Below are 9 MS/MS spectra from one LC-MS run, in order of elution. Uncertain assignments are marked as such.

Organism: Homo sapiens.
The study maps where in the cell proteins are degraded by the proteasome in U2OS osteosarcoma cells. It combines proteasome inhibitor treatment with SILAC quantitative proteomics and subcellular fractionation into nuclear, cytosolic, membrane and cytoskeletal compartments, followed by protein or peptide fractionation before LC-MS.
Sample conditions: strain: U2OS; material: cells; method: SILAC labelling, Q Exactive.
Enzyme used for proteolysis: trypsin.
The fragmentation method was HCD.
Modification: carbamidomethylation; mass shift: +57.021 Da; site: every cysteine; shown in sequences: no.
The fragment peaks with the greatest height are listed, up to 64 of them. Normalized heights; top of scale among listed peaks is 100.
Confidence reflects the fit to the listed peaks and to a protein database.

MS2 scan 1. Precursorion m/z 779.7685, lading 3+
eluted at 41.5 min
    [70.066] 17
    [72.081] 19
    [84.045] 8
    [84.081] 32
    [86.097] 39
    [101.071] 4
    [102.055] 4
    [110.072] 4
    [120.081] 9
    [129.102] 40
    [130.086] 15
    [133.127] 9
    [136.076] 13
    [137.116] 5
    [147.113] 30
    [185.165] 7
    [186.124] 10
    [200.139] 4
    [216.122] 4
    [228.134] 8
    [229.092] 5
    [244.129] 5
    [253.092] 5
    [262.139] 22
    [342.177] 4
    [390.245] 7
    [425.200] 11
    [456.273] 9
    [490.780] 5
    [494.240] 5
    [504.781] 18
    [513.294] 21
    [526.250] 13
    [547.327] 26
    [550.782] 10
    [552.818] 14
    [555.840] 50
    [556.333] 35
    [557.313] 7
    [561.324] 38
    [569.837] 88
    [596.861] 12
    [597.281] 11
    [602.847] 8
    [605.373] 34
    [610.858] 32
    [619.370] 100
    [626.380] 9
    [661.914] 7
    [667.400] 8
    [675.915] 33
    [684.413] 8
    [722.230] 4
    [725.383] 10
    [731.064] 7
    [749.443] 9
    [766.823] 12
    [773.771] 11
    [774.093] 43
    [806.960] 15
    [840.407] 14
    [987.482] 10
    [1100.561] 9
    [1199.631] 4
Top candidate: GKVRDKLNNLVLFDKATYDK
Conf.: near certain
Other contenders: n/a
Intensity explained: 72%; Organism: Homo sapiens; Stretches of unproven order: G1-K2, V3-K6, L7-N8
Ion assignments: V immonium = 72.081 | K-NH3 immonium = 84.081 | L/I immonium = 86.097 | F immonium = 120.081 | y1-H2O = 129.102 | y1-NH3 = 130.086 | Y immonium = 136.076 | y1 = 147.113 | b2 = 186.124 | internal KA = 200.139 | internal LN = 228.134 | internal NN = 229.092 | y2-H2O = 244.129 | y2 = 262.139 | internal LNN = 342.177 | b7-H2O^2 = 390.245 | y3 = 425.200 | b8^2 = 456.273 | y8^2 = 494.240 | b9-NH3^2 = 504.781 | b9^2 = 513.294 | y4 = 526.250 | y9^2 = 550.782 | b10-NH3^2 = 561.324 | b10^2 = 569.837 | y5 = 597.281 | b11-NH3^2 = 610.858 | b11^2 = 619.370 | b12^2 = 675.915 | b6 = 684.413 | y6 = 725.383 | b13^2 = 749.443 | parent-H2O^3 = 773.771 | parent-NH3^3 = 774.093 | b14^2 = 806.960 | y7 = 840.407 | y8 = 987.482 | y9 = 1100.561 | y10 = 1199.631

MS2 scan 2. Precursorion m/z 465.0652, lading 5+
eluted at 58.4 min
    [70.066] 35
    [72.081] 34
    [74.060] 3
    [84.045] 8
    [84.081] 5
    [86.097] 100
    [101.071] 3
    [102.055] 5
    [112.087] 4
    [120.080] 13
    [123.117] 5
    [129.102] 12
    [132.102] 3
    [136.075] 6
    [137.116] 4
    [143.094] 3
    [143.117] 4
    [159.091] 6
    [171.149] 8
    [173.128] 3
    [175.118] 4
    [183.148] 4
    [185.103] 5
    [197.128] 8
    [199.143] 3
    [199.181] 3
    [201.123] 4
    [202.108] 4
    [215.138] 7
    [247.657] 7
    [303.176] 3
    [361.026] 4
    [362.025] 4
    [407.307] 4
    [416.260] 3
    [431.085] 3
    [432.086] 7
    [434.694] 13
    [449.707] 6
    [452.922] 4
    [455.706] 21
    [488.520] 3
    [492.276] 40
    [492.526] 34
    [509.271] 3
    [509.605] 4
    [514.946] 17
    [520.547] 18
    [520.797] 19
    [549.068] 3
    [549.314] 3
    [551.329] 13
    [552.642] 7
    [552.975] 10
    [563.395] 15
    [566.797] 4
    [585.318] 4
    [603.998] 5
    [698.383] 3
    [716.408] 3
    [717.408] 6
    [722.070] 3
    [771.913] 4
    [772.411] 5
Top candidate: ELIRGPIWLRGWKGNELQR
Conf.: very likely
Other contenders: n/a
Intensity explained: 42%; Organism: Homo sapiens; Stretches of unproven order: E1-R4, G5-P6, L9-E16
Ion assignments: P immonium = 70.066 | E-H2O immonium = 84.045 | K-NH3 immonium = 84.081 | L/I immonium = 86.097 | Q immonium = 101.071 | a1 = 102.055 | R-NH3 immonium = 112.087 | W immonium = 159.091 | y1 = 175.118 | a2 = 215.138 | b4-H2O^2 = 247.657 | y2 = 303.176 | y3 = 416.260 | y11^3 = 452.922 | y12^3 = 514.946 | b5-H2O = 551.329 | y13^3 = 552.642 | y13^3 iso1 = 552.975 | y15^3 = 603.998 | y12^2 = 771.913 | y12^2 iso1 = 772.411

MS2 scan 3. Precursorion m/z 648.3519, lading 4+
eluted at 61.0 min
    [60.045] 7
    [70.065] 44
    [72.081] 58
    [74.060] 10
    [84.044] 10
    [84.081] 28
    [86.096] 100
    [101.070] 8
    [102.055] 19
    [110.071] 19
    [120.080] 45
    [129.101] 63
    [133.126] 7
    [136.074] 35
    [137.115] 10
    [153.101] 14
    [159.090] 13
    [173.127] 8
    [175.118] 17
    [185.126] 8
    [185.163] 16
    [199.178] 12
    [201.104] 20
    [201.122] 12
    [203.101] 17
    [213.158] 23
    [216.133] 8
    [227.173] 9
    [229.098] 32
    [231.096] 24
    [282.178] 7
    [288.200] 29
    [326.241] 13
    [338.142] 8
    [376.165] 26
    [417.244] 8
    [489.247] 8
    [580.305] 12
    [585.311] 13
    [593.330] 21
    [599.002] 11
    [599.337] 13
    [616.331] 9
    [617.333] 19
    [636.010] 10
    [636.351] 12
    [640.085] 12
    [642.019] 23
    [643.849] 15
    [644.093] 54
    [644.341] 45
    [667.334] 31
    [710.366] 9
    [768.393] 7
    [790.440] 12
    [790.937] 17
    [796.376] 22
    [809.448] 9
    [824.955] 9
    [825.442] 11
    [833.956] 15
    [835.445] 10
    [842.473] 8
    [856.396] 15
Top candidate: KNNLRDWLRVVANSKESYELR
Conf.: very likely
Other contenders: n/a
Intensity explained: 52%; Organism: Homo sapiens; Stretches of unproven order: K1-D6, W7-N13
Ion assignments: S immonium = 60.045 | V immonium = 72.081 | E-H2O immonium = 84.044 | K-NH3 immonium = 84.081 | L/I immonium = 86.096 | E immonium = 102.055 | Y immonium = 136.074 | W immonium = 159.090 | y1 = 175.118 | internal SK = 216.133 | y2 = 288.200 | y3 = 417.244 | y4 = 580.305 | b15^3 = 599.002 | b15^3 iso1 = 599.337 | y15^3 = 617.333 | b16^3 = 642.019 | parent-H2O^4 = 643.849 | parent-NH3^4 = 644.093 | parent-NH3^4 iso1 = 644.341 | y5 = 667.334 | b19^3 = 768.393 | b13^2 = 790.440 | b13^2 iso1 = 790.937 | y6 = 796.376 | b14-H2O^2 = 824.955 | b14-NH3^2 = 825.442 | b14^2 = 833.956

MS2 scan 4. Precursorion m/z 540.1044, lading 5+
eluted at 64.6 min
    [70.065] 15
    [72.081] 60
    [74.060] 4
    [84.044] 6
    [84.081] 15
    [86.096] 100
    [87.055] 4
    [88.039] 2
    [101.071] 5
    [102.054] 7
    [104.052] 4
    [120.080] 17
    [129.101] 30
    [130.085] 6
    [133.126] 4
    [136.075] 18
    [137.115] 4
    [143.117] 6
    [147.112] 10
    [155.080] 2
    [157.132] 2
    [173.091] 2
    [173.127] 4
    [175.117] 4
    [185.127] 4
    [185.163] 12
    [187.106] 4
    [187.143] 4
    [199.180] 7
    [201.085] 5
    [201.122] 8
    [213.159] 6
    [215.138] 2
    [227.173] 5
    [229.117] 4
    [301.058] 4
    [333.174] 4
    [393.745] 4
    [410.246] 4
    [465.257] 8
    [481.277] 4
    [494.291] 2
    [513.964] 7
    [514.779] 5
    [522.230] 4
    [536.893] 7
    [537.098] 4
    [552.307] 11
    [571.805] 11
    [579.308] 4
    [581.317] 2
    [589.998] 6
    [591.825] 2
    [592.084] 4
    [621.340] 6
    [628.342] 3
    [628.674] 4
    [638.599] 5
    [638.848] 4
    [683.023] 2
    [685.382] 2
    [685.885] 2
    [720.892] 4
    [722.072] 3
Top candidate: [Gln->pyro-Glu]-QAVKKLYDIDVAKVNTLIRPDGEK
Conf.: very likely
Other contenders: n/a
Intensity explained: 74%; Organism: Homo sapiens; Stretches of unproven order: Q1-Y7, V11-A12, T16-D21, G22-E23
Ion assignments: P immonium = 70.065 | V immonium = 72.081 | y1^2 = 74.060 | a1 = 84.044 | K-NH3 immonium = 84.081 | L/I immonium = 86.096 | N immonium = 87.055 | D immonium = 88.039 | Q immonium = 101.071 | E immonium = 102.054 | y1-H2O = 129.101 | y1-NH3 = 130.085 | Y immonium = 136.075 | y1 = 147.112 | a2 = 155.080 | internal TL-CO = 187.143 | internal LI-CO = 199.180 | internal DI-CO = 201.122 | internal TL = 215.138 | internal LI = 227.173 | internal DI = 229.117 | y3 = 333.174 | b8^2 = 465.257 | y14^3 = 513.964 | y9^2 = 514.779 | y15^3 = 552.307 | y10^2 = 571.805 | b10^2 = 579.308 | y16^3 = 589.998 | y11^2 = 621.340 | y17^3 = 628.342 | y17^3 iso1 = 628.674 | y12^2 = 685.382 | y12^2 iso1 = 685.885

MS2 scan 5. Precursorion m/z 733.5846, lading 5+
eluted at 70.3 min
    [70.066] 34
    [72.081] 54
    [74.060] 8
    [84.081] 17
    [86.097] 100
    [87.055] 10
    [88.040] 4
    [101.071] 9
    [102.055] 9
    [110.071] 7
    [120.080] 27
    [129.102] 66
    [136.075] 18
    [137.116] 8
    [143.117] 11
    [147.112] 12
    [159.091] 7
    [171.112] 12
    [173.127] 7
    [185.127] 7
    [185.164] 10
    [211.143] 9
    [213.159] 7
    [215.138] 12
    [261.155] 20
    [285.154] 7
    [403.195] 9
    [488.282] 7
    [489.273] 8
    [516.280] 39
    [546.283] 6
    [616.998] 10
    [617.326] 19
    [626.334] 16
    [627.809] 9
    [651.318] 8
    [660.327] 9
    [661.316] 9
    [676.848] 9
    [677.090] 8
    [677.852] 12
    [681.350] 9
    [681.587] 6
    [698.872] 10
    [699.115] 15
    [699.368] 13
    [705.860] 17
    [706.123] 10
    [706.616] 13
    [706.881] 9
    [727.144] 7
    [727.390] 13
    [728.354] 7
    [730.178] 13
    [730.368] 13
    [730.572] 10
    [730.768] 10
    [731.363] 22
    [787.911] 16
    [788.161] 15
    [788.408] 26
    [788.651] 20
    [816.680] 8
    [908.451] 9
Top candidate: [Gln->pyro-Glu]-QYKIPDWFLNRQKDVKDGKYSQVLANGLDNK
Conf.: very likely
Other contenders: n/a
Intensity explained: 61%; Organism: Homo sapiens; Stretches of unproven order: Q1-K3, P5-D6, W7-D14, V15-L24, L28-D29
Ion assignments: P immonium = 70.066 | V immonium = 72.081 | y1^2 = 74.060 | K-NH3 immonium = 84.081 | L/I immonium = 86.097 | N immonium = 87.055 | D immonium = 88.040 | Q immonium = 101.071 | F immonium = 120.080 | y1-H2O = 129.102 | Y immonium = 136.075 | internal GL-CO = 143.117 | y1 = 147.112 | W immonium = 159.091 | internal GL = 171.112 | internal LA = 185.127 | internal VL-CO = 185.164 | internal IP = 211.143 | internal VL = 213.159 | y2 = 261.155 | internal NGL = 285.154 | b3 = 403.195 | a4 = 488.282 | y4 = 489.273 | b4 = 516.280 | y5 = 546.283 | y17^3 = 616.998 | y6 = 660.327 | b6 = 728.354 | parent-NH3^5 = 730.178 | y7 = 731.363 | b14^2 = 908.451

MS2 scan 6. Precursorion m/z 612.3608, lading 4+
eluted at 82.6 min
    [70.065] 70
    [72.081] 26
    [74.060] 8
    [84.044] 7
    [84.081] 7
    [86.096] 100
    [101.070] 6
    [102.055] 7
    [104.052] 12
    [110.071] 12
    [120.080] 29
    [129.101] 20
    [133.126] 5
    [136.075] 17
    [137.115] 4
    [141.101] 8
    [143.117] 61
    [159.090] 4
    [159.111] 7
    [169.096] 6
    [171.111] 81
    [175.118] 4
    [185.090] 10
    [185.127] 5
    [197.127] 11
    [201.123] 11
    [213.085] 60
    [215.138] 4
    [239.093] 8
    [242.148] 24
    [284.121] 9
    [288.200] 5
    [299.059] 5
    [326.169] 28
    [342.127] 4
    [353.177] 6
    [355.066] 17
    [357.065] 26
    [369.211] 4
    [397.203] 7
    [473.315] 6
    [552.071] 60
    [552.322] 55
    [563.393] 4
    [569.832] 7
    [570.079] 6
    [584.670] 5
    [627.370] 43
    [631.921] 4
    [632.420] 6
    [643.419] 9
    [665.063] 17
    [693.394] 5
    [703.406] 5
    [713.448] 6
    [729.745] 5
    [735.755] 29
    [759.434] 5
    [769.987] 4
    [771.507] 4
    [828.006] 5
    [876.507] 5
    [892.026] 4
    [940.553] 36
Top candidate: GLAPDLPEDLYHLIKKAVAVRK
Conf.: near certain
Other contenders: n/a
Intensity explained: 82%; Organism: Homo sapiens; Stretches of unproven order: G1-L2, E8-D9, L13-K15, A17-V18, A19-R21
Ion assignments: P immonium = 70.065 | V immonium = 72.081 | y1^2 = 74.060 | E-H2O immonium = 84.044 | K-NH3 immonium = 84.081 | L/I immonium = 86.096 | E immonium = 102.055 | H immonium = 110.071 | y1-H2O = 129.101 | Y immonium = 136.075 | internal AP-CO = 141.101 | a2 = 143.117 | internal AP = 169.096 | b2 = 171.111 | internal PD-CO = 185.090 | internal LA = 185.127 | internal PD = 213.085 | b3 = 242.148 | internal APD = 284.121 | internal PDL = 326.169 | internal PED = 342.127 | internal LAPD = 397.203 | y4 = 473.315 | y19^4 = 552.071 | y19^4 iso1 = 552.322 | y10^2 = 563.393 | y20^4 = 569.832 | y20^4 iso1 = 570.079 | y16^3 = 627.370 | y11^2 = 631.921 | y11^2 iso1 = 632.420 | y6 = 643.419 | y17^3 = 665.063 | y18^3 = 703.406 | y12^2 = 713.448 | y19^3 = 735.755 | y20^3 = 759.434 | y13^2 = 769.987 | y7 = 771.507 | y15^2 = 892.026 | y16^2 = 940.553

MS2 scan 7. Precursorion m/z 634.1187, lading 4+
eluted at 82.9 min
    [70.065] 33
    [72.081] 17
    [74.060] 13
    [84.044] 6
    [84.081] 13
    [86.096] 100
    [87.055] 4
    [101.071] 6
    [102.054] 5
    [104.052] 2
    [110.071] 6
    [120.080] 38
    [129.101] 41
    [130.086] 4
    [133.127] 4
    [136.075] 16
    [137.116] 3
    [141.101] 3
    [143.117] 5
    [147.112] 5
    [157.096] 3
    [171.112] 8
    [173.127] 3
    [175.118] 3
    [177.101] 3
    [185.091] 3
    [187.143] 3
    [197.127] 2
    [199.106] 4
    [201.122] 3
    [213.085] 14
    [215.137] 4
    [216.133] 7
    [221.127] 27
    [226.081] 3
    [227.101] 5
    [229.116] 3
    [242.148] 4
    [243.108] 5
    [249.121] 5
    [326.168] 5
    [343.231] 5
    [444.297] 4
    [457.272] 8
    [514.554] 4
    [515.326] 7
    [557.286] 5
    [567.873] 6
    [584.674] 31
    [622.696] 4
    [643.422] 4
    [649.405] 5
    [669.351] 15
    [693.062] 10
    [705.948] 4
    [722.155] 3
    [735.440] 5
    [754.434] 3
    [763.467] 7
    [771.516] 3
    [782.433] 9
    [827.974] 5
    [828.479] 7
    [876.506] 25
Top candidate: SKGLAPDLPEDLYHLIKKAVAVR
Conf.: near certain
Other contenders: n/a
Intensity explained: 66%; Organism: Homo sapiens; Stretches of unproven order: S1-K2, L4-A5, P6-D7, H14-I16, A19-V22
Ion assignments: P immonium = 70.065 | V immonium = 72.081 | E-H2O immonium = 84.044 | K-NH3 immonium = 84.081 | L/I immonium = 86.096 | E immonium = 102.054 | H immonium = 110.071 | Y immonium = 136.075 | internal GL-CO = 143.117 | internal GL = 171.112 | y1 = 175.118 | internal PD-CO = 185.091 | b2-NH3 = 199.106 | internal DL-CO = 201.122 | internal PD = 213.085 | b2 = 216.133 | internal PE = 227.101 | internal DL = 229.116 | internal GLA = 242.148 | internal PDL = 326.168 | b5 = 457.272 | y5 = 515.326 | y10^2 = 567.873 | y15^3 = 584.674 | y6 = 643.422 | y11^2 = 649.405 | b7 = 669.351 | y18^3 = 693.062 | y12^2 = 705.948 | y20^3 = 754.434 | y13^2 = 763.467 | y7 = 771.516 | b8 = 782.433 | y14^2 = 827.974 | y14^2 iso1 = 828.479 | y15^2 = 876.506

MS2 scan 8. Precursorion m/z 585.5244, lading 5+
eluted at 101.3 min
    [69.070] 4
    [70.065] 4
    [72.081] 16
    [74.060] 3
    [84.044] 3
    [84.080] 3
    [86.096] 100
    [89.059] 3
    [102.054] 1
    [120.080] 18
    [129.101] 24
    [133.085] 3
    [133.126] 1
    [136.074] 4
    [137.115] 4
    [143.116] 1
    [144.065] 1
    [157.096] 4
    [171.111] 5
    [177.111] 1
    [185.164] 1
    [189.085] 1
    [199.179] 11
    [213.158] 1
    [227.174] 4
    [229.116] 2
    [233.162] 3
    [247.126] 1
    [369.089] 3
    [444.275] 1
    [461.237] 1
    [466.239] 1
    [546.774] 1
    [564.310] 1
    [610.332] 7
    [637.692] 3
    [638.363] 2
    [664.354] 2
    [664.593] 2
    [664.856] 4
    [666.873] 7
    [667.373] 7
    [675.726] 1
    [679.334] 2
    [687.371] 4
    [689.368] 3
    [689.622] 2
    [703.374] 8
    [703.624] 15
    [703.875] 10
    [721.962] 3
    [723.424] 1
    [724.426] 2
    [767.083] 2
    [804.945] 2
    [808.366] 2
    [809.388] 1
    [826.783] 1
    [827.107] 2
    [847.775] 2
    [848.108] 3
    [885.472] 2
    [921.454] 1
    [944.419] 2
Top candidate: IGVLDEGKM[Oxidation]KLDYILGLKIEDFLER
Conf.: very likely
Other contenders: n/a
Intensity explained: 69%; Organism: Homo sapiens; Stretches of unproven order: I1-G2, D5-D12, G16-K18, F22-R25
Ion assignments: V immonium = 72.081 | E-H2O immonium = 84.044 | K-NH3 immonium = 84.080 | L/I immonium = 86.096 | E immonium = 102.054 | F immonium = 120.080 | internal GV-CO = 129.101 | Y immonium = 136.074 | a2 = 143.116 | internal GV = 157.096 | b2 = 171.111 | internal VL-CO = 185.164 | internal IL-CO = 199.179 | internal VL = 213.158 | internal IL = 227.174 | internal LD = 229.116 | y7^2 = 461.237 | y4 = 564.310 | y10^2 = 610.332 | y11^2 = 666.873 | y11^2 iso1 = 667.373 | y5 = 679.334 | y12^2 = 723.424 | y13^2 = 804.945 | y6 = 808.366 | y21^3 = 847.775 | y21^3 iso1 = 848.108 | y22^3 = 885.472 | y7 = 921.454

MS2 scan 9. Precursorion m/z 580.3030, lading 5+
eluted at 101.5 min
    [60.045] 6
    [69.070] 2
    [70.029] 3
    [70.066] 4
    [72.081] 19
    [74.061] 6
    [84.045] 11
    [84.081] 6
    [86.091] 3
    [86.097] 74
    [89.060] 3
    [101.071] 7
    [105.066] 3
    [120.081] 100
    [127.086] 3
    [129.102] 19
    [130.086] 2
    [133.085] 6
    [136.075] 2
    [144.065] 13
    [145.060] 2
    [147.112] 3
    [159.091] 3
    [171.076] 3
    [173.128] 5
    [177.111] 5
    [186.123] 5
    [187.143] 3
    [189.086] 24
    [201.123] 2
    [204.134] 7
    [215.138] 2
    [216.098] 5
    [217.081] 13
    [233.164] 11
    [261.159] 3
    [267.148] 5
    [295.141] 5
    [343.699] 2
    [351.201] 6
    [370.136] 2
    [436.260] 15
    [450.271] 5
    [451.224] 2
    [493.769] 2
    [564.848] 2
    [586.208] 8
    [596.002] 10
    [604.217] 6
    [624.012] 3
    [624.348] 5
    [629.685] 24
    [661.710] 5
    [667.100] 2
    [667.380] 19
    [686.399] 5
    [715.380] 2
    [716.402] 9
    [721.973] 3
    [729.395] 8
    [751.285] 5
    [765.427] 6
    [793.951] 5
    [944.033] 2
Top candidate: DTN[Deamidated]GSQFFITTVKTAWLDGKHVVFGK
Conf.: likely
Other contenders: DTNGSQ[Deamidated]FFITTVKTAWLDGKHVVFGK (long shot)
Organism: Homo sapiens
Ion assignments under the best match: S immonium = 60.045 | V immonium = 72.081 | y1^2 = 74.061 | Q-NH3 immonium = 84.045 | K-NH3 immonium = 84.081 | L/I immonium = 86.097 | Q immonium = 101.071 | F immonium = 120.081 | y1-H2O = 129.102 | y1-NH3 = 130.086 | internal GS = 145.060 | y1 = 147.112 | W immonium = 159.091 | internal TV-CO = 173.128 | y2-H2O = 186.123 | internal IT-CO = 187.143 | a2 = 189.086 | internal TV = 201.123 | y2 = 204.134 | internal IT = 215.138 | internal SQ = 216.098 | b2 = 217.081 | internal FI-CO = 233.164 | internal FI = 261.159 | internal FF-CO = 267.148 | internal FF = 295.141 | y6^2 = 343.699 | y3 = 351.201 | y8^2 = 436.260 | y4 = 450.271 | y9^2 = 493.769 | b6-H2O = 586.208 | y16^3 = 596.002 | b6 = 604.217 | y17^3 = 629.685 | y18^3 = 667.380 | y6 = 686.399 | y19^3 = 716.402 | y13^2 = 729.395 | b7 = 751.285 | y20^3 = 765.427 | y17^2 = 944.033